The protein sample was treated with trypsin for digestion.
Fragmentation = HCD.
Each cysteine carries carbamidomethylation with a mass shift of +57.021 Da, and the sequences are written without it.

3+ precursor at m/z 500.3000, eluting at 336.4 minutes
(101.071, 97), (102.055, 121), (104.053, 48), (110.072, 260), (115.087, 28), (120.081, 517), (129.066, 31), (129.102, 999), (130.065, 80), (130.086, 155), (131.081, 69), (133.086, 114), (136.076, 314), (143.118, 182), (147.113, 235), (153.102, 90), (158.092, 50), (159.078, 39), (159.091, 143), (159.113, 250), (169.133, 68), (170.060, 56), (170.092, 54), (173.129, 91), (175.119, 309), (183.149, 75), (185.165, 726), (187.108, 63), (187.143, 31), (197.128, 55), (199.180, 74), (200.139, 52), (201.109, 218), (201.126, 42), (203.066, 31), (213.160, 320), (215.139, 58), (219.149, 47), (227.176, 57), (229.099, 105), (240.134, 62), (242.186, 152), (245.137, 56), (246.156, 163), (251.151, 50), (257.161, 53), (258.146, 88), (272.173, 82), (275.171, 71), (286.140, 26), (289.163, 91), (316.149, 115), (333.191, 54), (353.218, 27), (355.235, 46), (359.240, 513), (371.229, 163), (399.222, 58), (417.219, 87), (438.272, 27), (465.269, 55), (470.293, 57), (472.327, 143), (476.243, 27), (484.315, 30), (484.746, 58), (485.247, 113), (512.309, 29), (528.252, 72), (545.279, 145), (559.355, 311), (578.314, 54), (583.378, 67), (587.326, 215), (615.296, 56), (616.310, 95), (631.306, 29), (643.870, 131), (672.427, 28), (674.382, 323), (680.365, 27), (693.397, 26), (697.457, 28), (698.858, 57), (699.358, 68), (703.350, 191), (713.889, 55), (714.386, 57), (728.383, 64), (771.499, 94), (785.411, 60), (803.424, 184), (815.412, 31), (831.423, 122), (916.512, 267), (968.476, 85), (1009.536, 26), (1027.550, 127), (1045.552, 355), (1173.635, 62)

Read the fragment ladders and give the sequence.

Charge 3+ and m/z 500.3000 put the neutral mass of the precursor at 1497.878 Da.

y series, read from the C-terminus, starting from water plus a proton (19.018):
y1 175.119: +156.101 = R
y2 246.156: +71.037 = A
y3 359.240: +113.084 = L/I
y4 472.327: +113.087 = L/I
y5 559.355: +87.028 = S
y6 674.382: +115.027 = D
y7 803.424: +129.042 = E
y8 916.512: +113.088 = L/I
y9 1045.552: +129.040 = E
y10 1173.635: +128.083 = K
Last y -> MH+ (whole peptide): 325.25 = a gap (residues unknown)

Reading the b ions from the N-terminus, with a proton (1.007) as the start:
b2 213.160: +212.153 = tentatively L/I + V, order unknown
b 583.378: +370.218 = a gap (residues unknown)

Between the cleavages of b 213.160 and y 1173.635, by the precursor mass: 113.10 = L/I

So far the sequence reads (212.153 Da)LKELEDSLLAR, with masses in place of the unread parts. Each L may be isoleucine.

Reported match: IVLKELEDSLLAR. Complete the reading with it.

IV weighs 212.152, for the gap of 212.153.
Calculated mass 1497.877 Da; observed 1497.878 Da.

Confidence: very high, 99%
Ion assignments: 185.165 -> a2 | 359.240 -> y3 | 1045.552 -> y9 | 674.382 -> y6 | 213.160 -> b2 | 559.355 -> y5 | 175.119 -> y1 | 916.512 -> y8 | 587.326 -> y10^2+ | 803.424 -> y7 | 246.156 -> y2 | 371.229 -> int. LKE | 472.327 -> y4 | 643.870 -> y11^2+ | 102.055 -> imm(E) | 316.149 -> int. DSL | 583.378 -> b5 | 1173.635 -> y10 | 785.411 -> y7-H2O | 470.293 -> int. VLKE | 578.314 -> y10-H2O^2+ | 158.092 -> y1-NH3 | 484.315 -> int. LKEL | 353.218 -> int. LKE-H2O | 693.397 -> y12^2+